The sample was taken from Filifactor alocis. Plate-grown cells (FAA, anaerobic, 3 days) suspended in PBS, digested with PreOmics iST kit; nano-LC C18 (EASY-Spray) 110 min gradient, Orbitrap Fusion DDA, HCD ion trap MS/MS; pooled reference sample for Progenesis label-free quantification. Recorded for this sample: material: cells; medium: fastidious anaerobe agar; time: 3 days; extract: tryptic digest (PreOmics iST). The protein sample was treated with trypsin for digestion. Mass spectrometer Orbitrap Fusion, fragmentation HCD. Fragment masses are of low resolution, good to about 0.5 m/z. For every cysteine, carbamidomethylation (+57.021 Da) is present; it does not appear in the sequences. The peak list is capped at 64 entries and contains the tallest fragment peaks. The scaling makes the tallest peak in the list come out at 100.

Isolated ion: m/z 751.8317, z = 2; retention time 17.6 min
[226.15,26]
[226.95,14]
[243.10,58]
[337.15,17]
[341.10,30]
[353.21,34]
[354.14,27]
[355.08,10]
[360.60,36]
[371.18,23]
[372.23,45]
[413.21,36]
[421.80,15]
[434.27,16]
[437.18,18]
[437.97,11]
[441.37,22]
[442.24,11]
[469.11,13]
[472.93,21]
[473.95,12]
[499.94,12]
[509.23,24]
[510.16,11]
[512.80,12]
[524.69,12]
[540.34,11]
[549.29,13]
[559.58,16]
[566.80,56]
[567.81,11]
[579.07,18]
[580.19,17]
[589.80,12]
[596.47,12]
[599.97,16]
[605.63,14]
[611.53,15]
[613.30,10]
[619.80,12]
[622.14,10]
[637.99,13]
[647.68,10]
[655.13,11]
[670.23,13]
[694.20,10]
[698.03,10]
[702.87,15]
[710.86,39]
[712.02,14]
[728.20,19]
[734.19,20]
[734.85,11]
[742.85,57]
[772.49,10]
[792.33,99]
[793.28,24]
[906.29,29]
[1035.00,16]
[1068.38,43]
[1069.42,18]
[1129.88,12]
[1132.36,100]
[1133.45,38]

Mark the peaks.
m/z 509.23: y4
m/z 792.33: y7 +PGE
m/z 906.29: y8 +N
m/z 1132.36: y10 +PE
m/z 566.80: y10 2+
m/z 243.10: b2 +QN
m/z 371.18: b3 +Q
m/z 226.15: b2-NH3
m/z 353.21: b3-H2O
m/z 694.20: b6-NH3
m/z 742.85: precursor-H2O 2+
m/z 793.28: y7 isotope
m/z 1133.45: y10 isotope

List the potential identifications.
QNQPENPGESM(+15.99)QK [firm, 99%]

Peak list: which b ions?
b2 and b3.

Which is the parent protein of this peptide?
Membrane protein insertase, YidC/Oxa1 family (HMPREF0389_01248, D6GT11), residues 174 to 186.

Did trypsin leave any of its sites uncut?
None were missed.

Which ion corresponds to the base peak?
m/z 1132.36 = y10; the last 10 residues (PENPGESMQK), charge 1+.